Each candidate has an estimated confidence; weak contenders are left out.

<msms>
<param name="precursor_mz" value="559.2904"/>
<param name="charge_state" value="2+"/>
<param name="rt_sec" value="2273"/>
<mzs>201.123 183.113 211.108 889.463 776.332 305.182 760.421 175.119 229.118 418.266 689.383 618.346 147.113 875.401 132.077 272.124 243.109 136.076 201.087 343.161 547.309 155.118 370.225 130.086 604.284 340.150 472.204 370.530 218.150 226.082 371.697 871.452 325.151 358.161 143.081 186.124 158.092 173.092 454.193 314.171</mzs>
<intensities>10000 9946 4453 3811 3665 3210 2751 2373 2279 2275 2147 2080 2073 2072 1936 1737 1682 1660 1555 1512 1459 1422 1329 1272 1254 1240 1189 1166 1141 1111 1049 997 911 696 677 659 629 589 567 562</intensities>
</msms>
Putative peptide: (+42.01)-SVEAAAELSAK [99%]
Modifications: acetylation on the N-terminus
Formula: C47H80N12O19
Theoretical neutral mass: 1116.5663 Da
Share of listed intensity explained: 58%
Backbone bonds with an ion: 9 of 10
Taxon: Homo sapiens
Order taken from the database: S1-V2
Peaks accounted for: 201.12 (a2) | 211.11 (b2-18) | 889.46 (y9) | 305.18 (y3) | 760.42 (y8) | 229.12 (b2) | 418.27 (y4) | 689.38 (y7) | 618.35 (y6) | 147.11 (y1) | 272.12 (internal EAA) | 201.09 (internal EA) | 343.16 (internal EAAA) | 547.31 (y5) | 130.09 (y1-17) | 340.15 (b3-18) | 218.15 (y2) | 871.45 (y9-18) | 358.16 (b3) | 143.08 (internal AA) | 173.09 (internal EA-28) | 314.17 (internal AEL)

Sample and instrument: Sampled organism(s): Homo sapiens. Recorded for this sample: clinical group: histologically normal; time: fetal; material: ovary; extract: SDS-PAGE gel protein fractionation; method: gel fractionation, LTQ Orbitrap Velos; fraction: 22. Proteins were proteolysed with trypsin. Fragmentation | HCD.